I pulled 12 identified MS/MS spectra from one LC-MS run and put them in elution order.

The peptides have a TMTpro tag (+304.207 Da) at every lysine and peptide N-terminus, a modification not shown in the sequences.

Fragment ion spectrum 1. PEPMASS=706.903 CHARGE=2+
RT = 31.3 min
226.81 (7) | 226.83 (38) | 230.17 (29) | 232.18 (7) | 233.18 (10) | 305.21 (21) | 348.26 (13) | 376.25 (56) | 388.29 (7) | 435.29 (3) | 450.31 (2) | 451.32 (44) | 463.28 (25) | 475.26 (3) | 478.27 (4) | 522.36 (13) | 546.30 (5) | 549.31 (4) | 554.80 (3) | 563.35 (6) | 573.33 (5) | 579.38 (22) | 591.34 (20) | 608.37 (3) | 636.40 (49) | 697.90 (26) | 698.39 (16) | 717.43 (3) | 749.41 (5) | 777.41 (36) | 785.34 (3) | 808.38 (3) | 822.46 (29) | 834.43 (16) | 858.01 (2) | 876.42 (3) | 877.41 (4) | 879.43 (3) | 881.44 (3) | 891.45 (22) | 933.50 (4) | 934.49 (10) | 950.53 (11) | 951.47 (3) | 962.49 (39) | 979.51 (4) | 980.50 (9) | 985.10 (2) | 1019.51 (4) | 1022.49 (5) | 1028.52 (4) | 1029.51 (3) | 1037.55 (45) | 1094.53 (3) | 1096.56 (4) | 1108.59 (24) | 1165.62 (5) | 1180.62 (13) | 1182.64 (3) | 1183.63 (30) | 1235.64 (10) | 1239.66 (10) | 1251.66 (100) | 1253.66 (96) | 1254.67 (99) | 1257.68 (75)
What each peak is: y1 +K 451.32, y2 +A 522.36, y3 +G 579.38, y4 +G 636.40, y6 +DA 822.46, y7 +Q 950.53, y8 +S 1037.55, b1 +A 376.25, b2 +S 463.28, b3 +Q 591.34, b5 +DA 777.41, b6 +G 834.43, b7 +G 891.45, b8 +A 962.49, y7-NH3 933.50, b3-H2O 573.33, a1 348.26, a2 435.29, a3 563.35, a5 749.41, a8 934.49, parent-H2O^2 697.90, parent-NH3^2 698.39, cleaved tag 305.21
Peptide: ASQDAGGAK [very high]
Backbone bonds with an ion: 7 of 8

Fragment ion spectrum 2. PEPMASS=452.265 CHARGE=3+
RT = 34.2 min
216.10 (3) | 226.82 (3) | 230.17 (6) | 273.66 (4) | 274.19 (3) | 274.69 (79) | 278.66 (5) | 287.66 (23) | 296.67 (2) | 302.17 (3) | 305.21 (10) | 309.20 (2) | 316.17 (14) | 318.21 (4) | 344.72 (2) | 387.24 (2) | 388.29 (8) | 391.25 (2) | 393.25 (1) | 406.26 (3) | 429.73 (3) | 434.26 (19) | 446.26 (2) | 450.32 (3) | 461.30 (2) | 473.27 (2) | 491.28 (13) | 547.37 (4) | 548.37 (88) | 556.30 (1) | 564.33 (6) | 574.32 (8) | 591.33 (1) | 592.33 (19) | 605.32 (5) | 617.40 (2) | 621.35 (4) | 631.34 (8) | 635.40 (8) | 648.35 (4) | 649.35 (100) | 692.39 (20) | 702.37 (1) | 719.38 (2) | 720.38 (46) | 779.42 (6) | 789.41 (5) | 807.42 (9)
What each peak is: y2 +PK 548.37, y2^2 274.69, y3 +S 635.40, y3^2 318.21, b1 +E 434.26, b2 +G 491.28, b3 +T 592.33, b4 +G 649.35, b5 +A 720.38, b6 +S 807.42, y3-H2O 617.40, y3-H2O^2 309.20, y4-H2O^2 344.72, b2-H2O 473.27, b3-H2O 574.32, b4-H2O 631.34, b5-H2O 702.37, b6-H2O 789.41, a1 406.26, a3 564.33, a4 621.35, a5 692.39, a6 779.42, parent-H2O^3 446.26, internal-GTG 216.10, cleaved tag 305.21
Peptide: EGTGASPK [very high]
Backbone bonds with an ion: 6 of 7

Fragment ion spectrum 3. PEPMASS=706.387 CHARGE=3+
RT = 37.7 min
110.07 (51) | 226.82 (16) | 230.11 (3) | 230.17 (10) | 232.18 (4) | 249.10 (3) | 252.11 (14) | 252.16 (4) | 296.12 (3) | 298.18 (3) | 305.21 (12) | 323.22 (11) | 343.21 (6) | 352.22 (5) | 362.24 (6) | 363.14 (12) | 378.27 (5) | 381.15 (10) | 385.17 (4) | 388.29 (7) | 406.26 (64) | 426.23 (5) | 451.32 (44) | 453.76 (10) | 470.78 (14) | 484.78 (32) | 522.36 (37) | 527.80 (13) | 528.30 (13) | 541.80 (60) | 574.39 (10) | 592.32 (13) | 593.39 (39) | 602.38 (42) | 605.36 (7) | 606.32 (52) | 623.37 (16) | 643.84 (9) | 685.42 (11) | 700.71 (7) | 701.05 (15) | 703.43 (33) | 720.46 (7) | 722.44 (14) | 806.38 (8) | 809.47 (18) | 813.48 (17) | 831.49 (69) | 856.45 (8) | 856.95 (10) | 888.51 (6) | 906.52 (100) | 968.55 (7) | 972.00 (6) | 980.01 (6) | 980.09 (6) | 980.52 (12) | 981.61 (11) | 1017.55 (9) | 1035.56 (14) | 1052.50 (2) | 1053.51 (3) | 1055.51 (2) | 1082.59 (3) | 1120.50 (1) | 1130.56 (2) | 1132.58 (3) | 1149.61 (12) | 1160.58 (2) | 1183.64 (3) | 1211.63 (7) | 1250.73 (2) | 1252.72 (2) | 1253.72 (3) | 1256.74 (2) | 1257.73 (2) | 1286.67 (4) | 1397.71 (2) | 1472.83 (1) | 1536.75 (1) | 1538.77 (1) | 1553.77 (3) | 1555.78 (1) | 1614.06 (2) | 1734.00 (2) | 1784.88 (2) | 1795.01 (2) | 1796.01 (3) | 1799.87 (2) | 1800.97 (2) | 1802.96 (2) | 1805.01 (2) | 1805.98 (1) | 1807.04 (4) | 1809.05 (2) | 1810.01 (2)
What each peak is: y1 +K 451.32, y2 +A 522.36, y3 +A 593.39, y4 +E 722.44, y5 +S 809.47, y6 +P 906.52, y6^2 453.76, y7 +E 1035.56, y8 +N 1149.61, y9 +H 1286.67, y9^2 643.84, y13^2 856.45, b1 +T 406.26, b3 +PV 602.38, b4 +T 703.43, b5 +Q 831.49, b6 +H 968.55, b6^2 484.78, b7 +N 1082.59, b7^2 541.80, b8 +E 1211.63, b8^2 606.32, y6-H2O 888.51, y7-H2O 1017.55, y8-NH3 1132.58, y10-NH3 1397.71, b4-H2O 685.42, b5-H2O 813.48, a1 378.27, a3 574.39, a8 1183.64, parent-NH3^3 700.71, internal-TQ 230.11, internal-HN 252.11, internal-PVT 298.18, internal-HNE-H2O 363.14, internal-HNE 381.15, internal-PSEA 385.17, internal-PVTQ 426.23, H immonium 110.07, cleaved tag 305.21, parent-NH3^3 13C 701.05, y13^2 13C 856.95
Peptide: TPVTQHNEPSEAAK [very high]
Backbone bonds with an ion: 12 of 13

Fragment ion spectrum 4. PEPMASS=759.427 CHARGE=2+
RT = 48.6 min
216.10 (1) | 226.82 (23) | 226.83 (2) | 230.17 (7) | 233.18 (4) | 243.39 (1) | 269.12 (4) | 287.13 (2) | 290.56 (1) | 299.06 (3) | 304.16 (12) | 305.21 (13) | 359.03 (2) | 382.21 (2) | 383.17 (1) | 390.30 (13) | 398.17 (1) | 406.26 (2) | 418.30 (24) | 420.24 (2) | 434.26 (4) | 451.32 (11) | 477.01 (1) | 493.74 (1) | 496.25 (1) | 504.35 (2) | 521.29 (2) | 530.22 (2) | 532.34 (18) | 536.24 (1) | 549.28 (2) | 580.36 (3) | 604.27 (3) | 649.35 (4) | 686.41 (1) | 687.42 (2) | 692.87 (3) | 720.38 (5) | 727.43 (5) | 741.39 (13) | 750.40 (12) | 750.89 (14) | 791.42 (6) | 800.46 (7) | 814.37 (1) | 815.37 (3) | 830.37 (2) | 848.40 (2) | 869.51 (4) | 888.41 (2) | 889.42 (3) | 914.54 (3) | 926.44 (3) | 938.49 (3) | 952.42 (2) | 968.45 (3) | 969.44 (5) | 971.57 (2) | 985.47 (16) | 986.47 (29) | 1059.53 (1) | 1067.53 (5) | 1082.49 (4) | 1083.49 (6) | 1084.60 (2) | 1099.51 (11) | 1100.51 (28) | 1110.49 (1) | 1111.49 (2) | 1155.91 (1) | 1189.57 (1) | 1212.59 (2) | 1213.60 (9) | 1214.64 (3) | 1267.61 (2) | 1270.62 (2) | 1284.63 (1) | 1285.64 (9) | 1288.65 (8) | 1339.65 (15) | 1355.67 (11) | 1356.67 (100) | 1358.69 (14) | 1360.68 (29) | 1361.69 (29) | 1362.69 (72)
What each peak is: y1 +K 451.32, y2 +E 580.36, y3 +F 727.43, y5 +AA 869.51, y7 +SQ 1084.60, b1 +E 434.26, b2 +S 521.29, b3 +Q 649.35, b4 +A 720.38, b5 +A 791.42, b6 +F 938.49, b7 +E 1067.53, a1 406.26, cleaved tag 305.21
Peptide: ESQAAFEK [high]
Backbone bonds with an ion: 7 of 7
Apparently also in the isolation window: INPGNIGNEER (2+), giving y2 304.16, b2 532.34, y5 604.27, b4 686.41, b5 800.46, y8 888.41, y9 985.47, y10 1099.51

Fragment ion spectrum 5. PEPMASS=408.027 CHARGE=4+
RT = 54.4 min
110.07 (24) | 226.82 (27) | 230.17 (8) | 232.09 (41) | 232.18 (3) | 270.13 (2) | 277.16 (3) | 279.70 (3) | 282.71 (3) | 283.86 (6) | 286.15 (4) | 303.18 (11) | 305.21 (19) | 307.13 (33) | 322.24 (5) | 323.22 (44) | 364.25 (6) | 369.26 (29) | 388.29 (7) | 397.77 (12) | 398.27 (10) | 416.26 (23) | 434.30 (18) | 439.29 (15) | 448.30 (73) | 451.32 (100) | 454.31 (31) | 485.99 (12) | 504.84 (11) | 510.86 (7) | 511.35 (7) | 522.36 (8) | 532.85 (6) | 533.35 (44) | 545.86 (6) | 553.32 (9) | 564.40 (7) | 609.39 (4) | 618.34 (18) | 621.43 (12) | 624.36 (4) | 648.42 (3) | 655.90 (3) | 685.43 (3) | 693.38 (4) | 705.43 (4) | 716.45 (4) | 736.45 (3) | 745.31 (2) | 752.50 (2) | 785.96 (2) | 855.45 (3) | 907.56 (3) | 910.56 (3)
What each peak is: y1 +K 451.32, y2 +L 564.40, y2^2 282.71, y3 +G 621.43, b1^2 +K 369.26, b2^2 +G 397.77, b3^2 +T 448.30, b4^2 +I 504.84, b5^2 +G 533.35, y1-NH3 434.30, b3-H2O^2 439.29, cleaved tag 305.21
Peptide: KGTIGLK [very high]
Backbone bonds with an ion: 6 of 6

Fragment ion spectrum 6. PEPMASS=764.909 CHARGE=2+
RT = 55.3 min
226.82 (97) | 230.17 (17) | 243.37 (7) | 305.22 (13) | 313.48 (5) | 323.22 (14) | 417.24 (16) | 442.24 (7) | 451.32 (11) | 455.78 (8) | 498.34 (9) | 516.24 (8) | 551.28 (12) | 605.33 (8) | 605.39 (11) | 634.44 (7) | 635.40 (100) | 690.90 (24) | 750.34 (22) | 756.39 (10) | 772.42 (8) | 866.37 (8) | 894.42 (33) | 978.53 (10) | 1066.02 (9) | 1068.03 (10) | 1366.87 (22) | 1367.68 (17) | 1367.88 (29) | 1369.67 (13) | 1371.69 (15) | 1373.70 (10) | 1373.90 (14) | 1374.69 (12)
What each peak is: y4 498.34, y5 +H 635.40, y8 +VED 978.53, b2 +MD 551.28, b5 +VED 894.42, b6^2 +H 516.24, parent-NH3^2 756.39, cleaved tag 305.22
Peptide: MDVEDHPLIR [high]
Backbone bonds with an ion: 3 of 9

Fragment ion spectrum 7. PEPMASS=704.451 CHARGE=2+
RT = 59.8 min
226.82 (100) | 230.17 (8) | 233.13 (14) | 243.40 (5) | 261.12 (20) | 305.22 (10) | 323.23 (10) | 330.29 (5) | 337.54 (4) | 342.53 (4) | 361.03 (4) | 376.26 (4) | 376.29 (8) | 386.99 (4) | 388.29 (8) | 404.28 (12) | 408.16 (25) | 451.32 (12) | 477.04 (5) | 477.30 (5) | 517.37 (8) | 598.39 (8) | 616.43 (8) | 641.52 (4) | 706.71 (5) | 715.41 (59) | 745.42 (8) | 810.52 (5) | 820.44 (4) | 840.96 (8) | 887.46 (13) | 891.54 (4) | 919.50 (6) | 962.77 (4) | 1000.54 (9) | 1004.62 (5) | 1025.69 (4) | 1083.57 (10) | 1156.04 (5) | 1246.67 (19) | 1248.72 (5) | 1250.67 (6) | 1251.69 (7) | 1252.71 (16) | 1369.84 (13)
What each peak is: y1 +K 451.32, y2 +F 598.39, y5 +VGH 891.54, y6 +I 1004.62, b1 +V 404.28, b2 +I 517.37, b3 +V 616.43, b5 +GH 810.52, a1 376.29, cleaved tag 305.22
Peptide: VIVGHFK [high]
Backbone bonds with an ion: 5 of 6

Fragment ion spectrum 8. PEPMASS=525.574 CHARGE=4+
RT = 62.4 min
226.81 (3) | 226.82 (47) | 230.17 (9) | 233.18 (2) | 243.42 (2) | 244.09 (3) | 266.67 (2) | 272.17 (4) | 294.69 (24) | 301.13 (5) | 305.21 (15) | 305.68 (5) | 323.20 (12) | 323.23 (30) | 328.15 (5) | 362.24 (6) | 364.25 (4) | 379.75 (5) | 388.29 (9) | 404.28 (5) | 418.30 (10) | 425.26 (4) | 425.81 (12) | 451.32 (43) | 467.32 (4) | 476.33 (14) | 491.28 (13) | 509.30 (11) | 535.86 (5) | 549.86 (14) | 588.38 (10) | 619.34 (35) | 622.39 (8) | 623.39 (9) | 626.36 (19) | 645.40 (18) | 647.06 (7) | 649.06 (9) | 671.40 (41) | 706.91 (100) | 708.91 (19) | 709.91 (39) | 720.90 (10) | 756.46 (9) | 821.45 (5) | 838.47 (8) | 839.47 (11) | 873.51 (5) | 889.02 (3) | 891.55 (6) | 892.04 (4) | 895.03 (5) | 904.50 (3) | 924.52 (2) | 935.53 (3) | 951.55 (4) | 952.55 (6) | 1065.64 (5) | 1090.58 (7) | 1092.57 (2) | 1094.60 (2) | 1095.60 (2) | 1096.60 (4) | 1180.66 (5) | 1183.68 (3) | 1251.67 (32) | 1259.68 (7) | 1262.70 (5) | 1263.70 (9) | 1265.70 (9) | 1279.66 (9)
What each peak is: y1 +K 451.32, y2 +H 588.38, y2^2 294.69, y3 +G 645.40, y3^2 323.20, y4^2 +L 379.75, y5 +D 873.51, b1 +L 418.30, b2^2 +K 425.81, b3^2 +T 476.33, b4^2 +F 549.86, b6^2 +QD 671.40, b8^2 +LG 756.46, b3-H2O^2 467.32, cleaved tag 305.21
Peptide: LKTFQDLGHK [very high]
Backbone bonds with an ion: 9 of 9

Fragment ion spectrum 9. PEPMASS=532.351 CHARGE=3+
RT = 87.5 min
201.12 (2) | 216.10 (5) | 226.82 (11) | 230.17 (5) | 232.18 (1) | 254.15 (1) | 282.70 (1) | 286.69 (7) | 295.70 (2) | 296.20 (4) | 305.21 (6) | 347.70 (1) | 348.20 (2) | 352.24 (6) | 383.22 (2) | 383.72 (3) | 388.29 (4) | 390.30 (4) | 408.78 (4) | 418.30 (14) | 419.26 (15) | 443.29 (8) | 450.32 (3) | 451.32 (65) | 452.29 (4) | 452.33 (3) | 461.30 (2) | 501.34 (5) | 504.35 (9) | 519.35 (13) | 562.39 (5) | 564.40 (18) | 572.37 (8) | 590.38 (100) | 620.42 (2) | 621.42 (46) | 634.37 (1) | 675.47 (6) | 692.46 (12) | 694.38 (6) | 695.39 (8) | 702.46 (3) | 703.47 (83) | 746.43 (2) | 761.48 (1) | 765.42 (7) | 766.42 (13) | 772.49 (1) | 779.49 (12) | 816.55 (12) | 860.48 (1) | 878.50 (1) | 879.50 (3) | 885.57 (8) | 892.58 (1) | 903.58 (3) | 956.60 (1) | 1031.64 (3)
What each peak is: y1 +K 451.32, y2 +L 564.40, y2^2 282.70, y3 +G 621.42, y4 +A 692.46, y5 +S 779.49, y6 +L 892.58, b1 +L 418.30, b2 +T 519.35, b3 +A 590.38, b4 +I 703.47, b5 +L 816.55, b6 +S 903.58, b8 +AG 1031.64, y5-H2O 761.48, b2-H2O 501.34, b3-H2O 572.37, b6-H2O 885.57, b7-H2O 956.60, a1 390.30, a3 562.39, a4 675.47, internal-LS 201.12, internal-SAG 216.10, cleaved tag 305.21
Peptide: LTAILSAGLK [very high]
Backbone bonds with an ion: 9 of 9

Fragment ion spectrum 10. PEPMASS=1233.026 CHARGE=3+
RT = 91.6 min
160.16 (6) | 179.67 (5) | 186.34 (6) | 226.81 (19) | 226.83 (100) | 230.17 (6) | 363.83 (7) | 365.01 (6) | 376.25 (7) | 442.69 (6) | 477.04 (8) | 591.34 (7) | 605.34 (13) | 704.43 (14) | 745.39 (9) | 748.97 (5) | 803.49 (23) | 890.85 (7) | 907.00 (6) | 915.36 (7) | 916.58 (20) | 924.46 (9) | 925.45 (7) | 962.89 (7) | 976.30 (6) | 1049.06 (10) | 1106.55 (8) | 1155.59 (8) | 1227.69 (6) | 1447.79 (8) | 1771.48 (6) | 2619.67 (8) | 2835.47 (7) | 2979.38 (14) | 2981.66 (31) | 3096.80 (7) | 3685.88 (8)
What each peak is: y5 605.34, y8 +STM 924.46, y16^2 1049.06, y23^2 1447.79, b1 +A 376.25, b3 +SQ 591.34, b4 +L 704.43, b5 +V 803.49, b6 +L 916.58
Peptide: ASQLVLPLFLVDGKDQQQAISTMPGIYR [high]
Backbone bonds with an ion: 8 of 27

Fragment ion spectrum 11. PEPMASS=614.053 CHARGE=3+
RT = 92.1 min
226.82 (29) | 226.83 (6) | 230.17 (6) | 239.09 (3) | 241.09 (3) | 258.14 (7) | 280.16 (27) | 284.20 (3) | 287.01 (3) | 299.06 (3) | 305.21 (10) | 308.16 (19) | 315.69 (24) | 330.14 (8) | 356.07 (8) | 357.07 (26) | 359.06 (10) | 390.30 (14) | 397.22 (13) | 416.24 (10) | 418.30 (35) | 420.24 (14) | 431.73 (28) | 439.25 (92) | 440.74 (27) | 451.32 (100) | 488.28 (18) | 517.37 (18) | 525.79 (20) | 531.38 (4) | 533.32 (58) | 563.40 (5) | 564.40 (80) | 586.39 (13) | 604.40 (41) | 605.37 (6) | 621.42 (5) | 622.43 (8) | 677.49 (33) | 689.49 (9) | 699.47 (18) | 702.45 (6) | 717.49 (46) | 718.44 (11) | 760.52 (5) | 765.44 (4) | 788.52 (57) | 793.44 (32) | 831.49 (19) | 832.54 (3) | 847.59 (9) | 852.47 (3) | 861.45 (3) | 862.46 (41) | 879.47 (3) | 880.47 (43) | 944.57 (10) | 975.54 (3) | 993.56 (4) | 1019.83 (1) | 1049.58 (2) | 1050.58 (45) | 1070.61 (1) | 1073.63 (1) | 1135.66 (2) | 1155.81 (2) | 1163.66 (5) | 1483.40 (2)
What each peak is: y1 +K 451.32, y2 +L 564.40, y3 +L 677.49, y5 +GL 847.59, b1 +D 420.24, b2 +L 533.32, b4 +PY 793.44, b5 +S 880.47, b6 +L 993.56, b7 +G 1050.58, b8 +L 1163.66, y10-NH3^2 702.45, b5-H2O 862.46, b6-H2O 975.54, a4 765.44, a5 852.47, a8 1135.66, internal-SLG 258.14, internal-LGL 284.20, cleaved tag 305.21
Peptide: DLPYSLGLLLK [very high]
Backbone bonds with an ion: 9 of 10

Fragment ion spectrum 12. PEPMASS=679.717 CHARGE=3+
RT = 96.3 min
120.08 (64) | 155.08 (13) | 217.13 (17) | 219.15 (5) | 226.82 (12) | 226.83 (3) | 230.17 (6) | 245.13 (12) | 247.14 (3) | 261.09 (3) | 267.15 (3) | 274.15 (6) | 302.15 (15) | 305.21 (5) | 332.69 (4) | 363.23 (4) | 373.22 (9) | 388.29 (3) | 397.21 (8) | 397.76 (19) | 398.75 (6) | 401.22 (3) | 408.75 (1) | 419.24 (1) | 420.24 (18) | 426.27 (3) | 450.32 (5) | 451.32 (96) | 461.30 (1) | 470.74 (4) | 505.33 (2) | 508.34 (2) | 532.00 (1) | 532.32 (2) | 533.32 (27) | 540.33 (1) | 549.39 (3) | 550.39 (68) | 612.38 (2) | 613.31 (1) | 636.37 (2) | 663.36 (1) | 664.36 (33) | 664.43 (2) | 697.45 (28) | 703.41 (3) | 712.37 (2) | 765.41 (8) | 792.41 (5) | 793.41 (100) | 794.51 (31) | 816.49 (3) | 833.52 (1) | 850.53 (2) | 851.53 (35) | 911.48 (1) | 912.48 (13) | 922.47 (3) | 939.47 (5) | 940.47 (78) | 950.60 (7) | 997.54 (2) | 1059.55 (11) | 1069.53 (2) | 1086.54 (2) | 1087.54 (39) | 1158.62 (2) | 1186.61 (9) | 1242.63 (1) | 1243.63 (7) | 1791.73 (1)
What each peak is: y1 +K 451.32, y2 +V 550.39, y3 +F 697.45, y4 +P 794.51, y4^2 397.76, y5 +G 851.53, y5^2 426.27, y6 +V 950.60, b1 +D 420.24, b2 +I 533.32, b3 +M 664.36, b4 +E 793.41, b5 +F 940.47, b6 +F 1087.54, b7 +V 1186.61, b8 +G 1243.63, b5-H2O 922.47, b6-H2O 1069.53, a2 505.33, a3 636.37, a4 765.41, a5 912.48, a6 1059.55, a7 1158.62, internal-GP 155.08, internal-PF-CO 217.13, internal-FV-CO 219.15, internal-PF 245.13, internal-FV 247.14, internal-ME 261.09, internal-GPF 302.15, internal-FVGP 401.22, F immonium 120.08, cleaved tag 305.21
Peptide: DIMEFFVGPFVK [very high]
Backbone bonds with an ion: 11 of 11

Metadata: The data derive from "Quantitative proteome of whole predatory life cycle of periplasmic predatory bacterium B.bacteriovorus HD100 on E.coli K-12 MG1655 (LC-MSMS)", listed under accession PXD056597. In terms of species, the sample is from Bdellovibrio bacteriovorus HD100. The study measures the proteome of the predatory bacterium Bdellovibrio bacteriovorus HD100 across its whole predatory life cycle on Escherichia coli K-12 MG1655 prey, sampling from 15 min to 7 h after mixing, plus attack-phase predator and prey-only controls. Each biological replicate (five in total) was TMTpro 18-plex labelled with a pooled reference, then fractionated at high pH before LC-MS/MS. Experimental condition: strain: HD100 and K-12 MG1655; material: cell pellet; genotype: wild type; medium: Ca/HEPES buffer. The protease here was trypsin. For these measurements the instrument was Orbitrap Fusion Lumos.